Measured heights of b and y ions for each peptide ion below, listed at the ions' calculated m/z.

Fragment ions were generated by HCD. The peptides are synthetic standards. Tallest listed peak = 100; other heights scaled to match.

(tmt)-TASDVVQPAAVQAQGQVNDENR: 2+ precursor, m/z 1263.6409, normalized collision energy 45
604.314;100 <b4+>
703.382;28 <b5+>
331.218;16 <b1+>
418.204;15 <y3+>
802.451;14 <b6+>
289.162;12 <y2+>
402.255;10 <b2+>
930.509;10 <b7+>
175.119;9 <y1+>
489.287;7 <b3+>
1596.772;4 <y15+>
533.231;3 <y4+>
931.423;3 <y8+>
647.274;2 <y5+>
746.343;2 <y6+>
1130.518;2 <y10+>
1098.599;1 <b9+>
1258.577;1 <y11+>
1357.646;1 <y12+>
1428.683;1 <y13+>

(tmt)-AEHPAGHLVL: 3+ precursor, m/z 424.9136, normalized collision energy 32
465.243;100 <b7++>
567.309;34 <b3+>
430.250;27 <b2+>
792.420;21 <b6+>
396.714;20 <b6++>
521.785;11 <b8++>
368.203;10 <b5++>
735.399;10 <b5+>
231.170;8 <y2+>
284.158;7 <b3++>
132.102;5 <y1+>
301.207;3 <b1+>
332.684;2 <b4++>
353.716;2 <y7++>
706.425;1 <y7+>
929.479;1 <b7+>

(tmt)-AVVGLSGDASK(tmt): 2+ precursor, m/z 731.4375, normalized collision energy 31
963.531;100 <y8+>
534.345;97 <y3+>
400.276;90 <b2+>
499.344;72 <b3+>
928.530;66 <b8+>
1062.599;61 <y9+>
793.425;56 <y6+>
301.207;55 <b1+>
669.450;39 <b5+>
1161.668;39 <y10+>
706.393;36 <y5+>
556.366;34 <b4+>
463.308;19 <y2+>
906.509;18 <y7+>
756.482;16 <b6+>
999.567;16 <b9+>
376.276;13 <y1+>
649.372;10 <y4+>
813.503;6 <b7+>

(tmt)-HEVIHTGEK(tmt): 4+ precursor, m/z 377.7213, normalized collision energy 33
376.276;100 <y1+>
562.340;90 <y3+>
367.229;69 <b1+>
595.340;61 <b3+>
708.424;49 <b4+>
505.318;45 <y2+>
496.272;41 <b2+>
184.118;40 <b1++>
663.387;33 <y4+>
282.499;28 <b5+++>
400.727;17 <y5++>
248.639;15 <b2++>
298.174;14 <b3++>
423.245;13 <b5++>
335.189;6 <b7+++>
354.716;6 <b4++>
316.182;5 <b6+++>
502.280;5 <b7++>
800.446;4 <y5+>

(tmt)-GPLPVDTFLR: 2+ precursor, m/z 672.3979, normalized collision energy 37
536.319;100 <y4+>
808.477;73 <b6+>
497.328;53 <b3+>
175.119;43 <y1+>
847.467;31 <y7+>
287.192;29 <b1+>
1057.604;29 <y9+>
909.524;20 <b7+>
1056.593;17 <b8+>
693.450;13 <b5+>
288.203;6 <y2+>
651.346;6 <y5+>
384.244;5 <b2+>
435.271;4 <y3+>
960.551;3 <y8+>
424.237;2 <y7++>
594.381;2 <b4+>
750.414;2 <y6+>

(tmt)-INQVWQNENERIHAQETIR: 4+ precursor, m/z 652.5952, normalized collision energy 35
585.356;100 <b3+>
684.424;67 <b4+>
805.406;63 <y13++>
962.475;61 <y15++>
869.435;52 <y14++>
175.119;28 <y1+>
457.297;27 <b2+>
683.863;15 <y11++>
748.384;15 <y12++>
343.254;14 <b1+>
717.389;14 <y6+>
646.352;13 <y5+>
562.320;11 <y9++>
854.448;11 <y7+>
389.251;8 <y3+>
967.532;6 <y8+>
626.841;5 <y10++>
820.921;5 <b11++>
877.463;5 <b12++>
288.203;4 <y2+>
518.293;4 <y4+>
740.377;4 <b16+++>
998.562;3 <b6+>
427.728;1 <y7++>

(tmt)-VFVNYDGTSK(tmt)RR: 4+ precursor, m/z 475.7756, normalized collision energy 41
476.307;100 <b2+>
329.239;72 <b1+>
175.119;35 <y1+>
311.865;34 <y6+++>
467.293;34 <y6++>
575.375;27 <b3+>
689.418;18 <b4+>
524.807;13 <y7++>
606.338;6 <y8++>
663.360;5 <y9++>
350.207;2 <y7+++>
388.259;2 <y4++>
404.561;2 <y8+++>
438.782;2 <y5++>
259.175;1 <y4+++>
967.509;1 <b6+>

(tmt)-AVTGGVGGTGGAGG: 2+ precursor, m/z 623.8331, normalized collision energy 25
714.435;100 <b6+>
771.456;46 <b7+>
828.478;38 <b8+>
986.547;29 <b10+>
318.141;28 <y5+>
929.525;28 <b9+>
204.098;17 <y3+>
533.231;15 <y8+>
261.119;14 <y4+>
400.276;14 <b2+>

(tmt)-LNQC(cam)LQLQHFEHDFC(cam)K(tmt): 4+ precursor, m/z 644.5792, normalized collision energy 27
631.647;100 <b13+++>
536.306;62 <y2+>
674.819;50 <y8++>
376.276;38 <y1+>
683.375;38 <y3+>
795.390;38 <y10++>
585.356;25 <b3+>
593.305;25 <b12+++>
606.289;25 <y7++>
738.848;25 <y9++>
745.386;25 <b4+>
859.420;25 <y11++>
450.215;12 <y8+++>
468.234;12 <y5++>
530.596;12 <y10+++>
680.670;12 <b14+++>
798.402;12 <y4+>
858.471;12 <b5+>

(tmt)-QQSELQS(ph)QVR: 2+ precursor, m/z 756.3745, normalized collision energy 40
175.119;100 <y1+>
702.362;60 <b4+>
358.229;52 <b1+>
815.446;36 <b5+>
486.287;28 <b2+>
274.187;18 <y2+>
402.246;17 <y3+>
943.505;9 <b6+>
573.319;8 <b3+>

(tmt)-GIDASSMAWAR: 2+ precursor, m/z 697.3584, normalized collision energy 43
175.119;100 <y1+>
515.303;81 <b3+>
879.414;62 <y8+>
760.404;61 <b6+>
287.192;54 <b1+>
891.444;36 <b7+>
962.481;31 <b8+>
673.372;23 <b5+>
400.276;21 <b2+>
586.340;21 <b4+>
246.156;17 <y2+>
994.441;13 <y9+>
432.235;12 <y3+>
503.272;11 <y4+>
808.377;10 <y7+>
634.313;7 <y5+>
721.345;7 <y6+>
1107.525;3 <y10+>
1148.561;2 <b9+>

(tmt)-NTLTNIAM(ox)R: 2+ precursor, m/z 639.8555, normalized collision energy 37
773.435;100 <b5+>
175.119;40 <y1+>
886.520;40 <b6+>
957.557;33 <b7+>
558.345;29 <b3+>
659.393;27 <b4+>
445.261;24 <b2+>
344.213;22 <b1+>
1104.592;3 <b8+>